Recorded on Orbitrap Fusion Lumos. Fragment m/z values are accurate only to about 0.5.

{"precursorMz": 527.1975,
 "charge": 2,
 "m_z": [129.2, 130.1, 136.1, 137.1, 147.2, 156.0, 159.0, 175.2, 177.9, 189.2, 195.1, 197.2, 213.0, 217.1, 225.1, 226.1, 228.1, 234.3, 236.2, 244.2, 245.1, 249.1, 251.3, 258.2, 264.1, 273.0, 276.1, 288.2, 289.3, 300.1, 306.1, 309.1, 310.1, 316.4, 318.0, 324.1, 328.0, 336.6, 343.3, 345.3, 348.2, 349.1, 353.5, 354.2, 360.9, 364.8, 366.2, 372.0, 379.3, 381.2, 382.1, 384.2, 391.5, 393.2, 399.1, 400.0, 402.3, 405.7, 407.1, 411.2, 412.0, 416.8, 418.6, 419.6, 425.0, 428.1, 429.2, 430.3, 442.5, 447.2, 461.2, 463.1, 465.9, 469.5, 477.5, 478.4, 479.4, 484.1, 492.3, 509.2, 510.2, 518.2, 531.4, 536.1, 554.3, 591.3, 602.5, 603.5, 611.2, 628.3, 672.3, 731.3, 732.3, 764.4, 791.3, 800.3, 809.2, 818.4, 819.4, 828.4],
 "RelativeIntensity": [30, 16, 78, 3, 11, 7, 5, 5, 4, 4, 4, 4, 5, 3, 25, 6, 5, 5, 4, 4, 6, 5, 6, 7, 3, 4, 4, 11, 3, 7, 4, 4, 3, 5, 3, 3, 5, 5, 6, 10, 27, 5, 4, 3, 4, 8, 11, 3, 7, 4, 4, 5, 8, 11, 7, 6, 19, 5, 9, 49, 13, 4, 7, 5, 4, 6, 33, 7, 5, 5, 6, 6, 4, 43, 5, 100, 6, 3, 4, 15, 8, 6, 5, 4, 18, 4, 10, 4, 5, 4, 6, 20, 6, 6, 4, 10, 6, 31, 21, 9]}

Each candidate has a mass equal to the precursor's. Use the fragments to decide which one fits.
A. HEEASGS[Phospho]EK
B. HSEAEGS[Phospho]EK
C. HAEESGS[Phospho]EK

Candidate B. Looking at matched b and y ions, we get 6 for A, 9 for B and 6 for C.

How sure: secure
Labelled peaks: y(1)-H2O = 129.2, y(1) = 147.2, a(2) = 197.2, b(2) = 225.1, y(2) = 276.1, y(3)-H3PO4 = 345.3, b(3) = 354.2, y(7)-H3PO4++ = 366.2, y(4)-H3PO4 = 402.3, b(4)-H2O = 407.1, parent-H3PO4++ = 478.4, y(5)-H3PO4 = 531.4, b(5) = 554.3, y(6)-H3PO4 = 602.5, y(6)-H3PO4 13C = 603.5, y(7)-H3PO4 = 731.3, y(7)-H3PO4 13C = 732.3, b(8)-H3PO4 = 809.2, y(8)-H3PO4 = 818.4, y(8)-H3PO4 13C = 819.4